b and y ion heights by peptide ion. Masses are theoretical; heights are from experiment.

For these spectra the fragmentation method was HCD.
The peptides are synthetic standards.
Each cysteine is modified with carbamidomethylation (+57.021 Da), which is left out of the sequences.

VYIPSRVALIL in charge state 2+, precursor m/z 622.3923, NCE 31
{132.102, 0.040} [y1];
{245.186, 0.060} [y2];
{263.139, 0.500} [b2];
{376.223, 0.040} [b3];
{434.784, 0.030} [y8 2+];
{771.509, 0.020} [y7];
{868.561, 1.000} [y8];
{886.515, 0.050} [b8];
{981.646, 0.180} [y9];
{999.599, 0.250} [b9];
{1112.683, 0.050} [b10];
{1144.709, 0.030} [y10]

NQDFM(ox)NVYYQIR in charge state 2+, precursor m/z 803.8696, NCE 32
{175.119, 0.260} [y1];
{243.109, 0.410} [b2];
{288.203, 0.160} [y2];
{358.136, 0.330} [b3];
{416.262, 0.280} [y3];
{505.204, 0.070} [b4];
{579.325, 0.470} [y4];
{652.240, 0.040} [b5];
{742.388, 1.000} [y5];
{841.457, 0.270} [y6];
{865.351, 0.030} [b7];
{955.500, 0.480} [y7];
{1102.535, 0.160} [y8];
{1249.603, 0.130} [y9];
{1364.630, 0.240} [y10]

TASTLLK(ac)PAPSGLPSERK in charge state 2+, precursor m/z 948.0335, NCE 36
{173.092, 0.040} [b2];
{260.124, 0.010} [b3];
{303.214, 0.050} [y2];
{474.256, 0.040} [b5];
{521.288, 0.010} [y10 2+];
{587.340, 0.020} [b6];
{616.341, 0.050} [y5];
{970.532, 0.140} [y9];
{1138.621, 1.000} [y11];
{1308.727, 0.170} [y12];
{1421.811, 0.080} [y13]

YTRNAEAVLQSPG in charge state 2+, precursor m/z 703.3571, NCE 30
{173.092, 1.000} [y2];
{260.124, 0.440} [y3];
{388.183, 0.030} [y4];
{403.693, 0.060} [b7 2+];
{421.219, 0.010} [b3];
{453.227, 0.080} [b8 2+];
{501.267, 0.020} [y5];
{509.769, 0.050} [b9 2+];
{535.262, 0.010} [b4];
{573.799, 0.030} [b10 2+];
{606.299, 0.020} [b5];
{617.315, 0.060} [b11 2+];
{735.342, 0.080} [b6];
{806.379, 0.160} [b7];
{905.448, 0.480} [b8];
{1018.532, 0.290} [b9];
{1146.590, 0.280} [b10];
{1233.622, 0.360} [b11]

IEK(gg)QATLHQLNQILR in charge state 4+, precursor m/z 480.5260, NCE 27
{175.119, 0.190} [y1];
{201.147, 0.030} [y3 2+];
{243.134, 0.220} [b2];
{265.176, 0.010} [y4 2+];
{288.203, 1.000} [y2];
{307.169, 0.060} [b4 2+];
{342.687, 0.030} [b5 2+];
{388.544, 0.030} [b9 3+];
{393.211, 0.030} [b6 2+];
{401.287, 0.570} [y3];
{426.238, 0.010} [b10 3+];
{464.253, 0.060} [b11 3+];
{485.272, 0.080} [b3];
{506.939, 0.050} [b12 3+];
{511.299, 0.120} [y8 2+];
{518.283, 0.100} [b8 2+];
{529.346, 0.280} [y4];
{559.657, 0.090} [y13 3+];
{567.841, 0.070} [y9 2+];
{582.312, 0.190} [b9 2+];
{602.671, 0.070} [y14 3+];
{613.330, 0.040} [b4];
{618.365, 0.170} [y10 2+];
{638.854, 0.220} [b10 2+];
{643.389, 0.120} [y5];
{653.883, 0.170} [y11 2+];
{684.367, 0.040} [b5];
{695.875, 0.270} [b11 2+];
{717.912, 0.040} [y12 2+];
{756.473, 0.070} [y6];
{759.905, 0.140} [b12 2+];
{785.415, 0.020} [b6];
{816.447, 0.010} [b13 2+];
{884.531, 0.090} [y7];
{898.499, 0.020} [b7];
{1035.558, 0.030} [b8];
{1163.617, 0.010} [b9]

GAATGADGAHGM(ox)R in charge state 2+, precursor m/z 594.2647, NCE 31
{129.066, 0.338} [b2];
{175.119, 0.130} [y1];
{200.103, 0.506} [b3];
{301.151, 0.273} [b4];
{379.176, 0.351} [y3];
{415.682, 0.208} [y8 2+];
{444.193, 0.584} [y9 2+];
{494.717, 0.857} [y10 2+];
{516.235, 0.312} [y4];
{530.235, 0.428} [y11 2+];
{587.272, 0.091} [y5];
{644.293, 0.610} [y6];
{759.320, 0.584} [y7];
{809.354, 0.104} [b10];
{830.357, 0.273} [y8];
{887.379, 1.000} [y9];
{988.427, 0.403} [y10]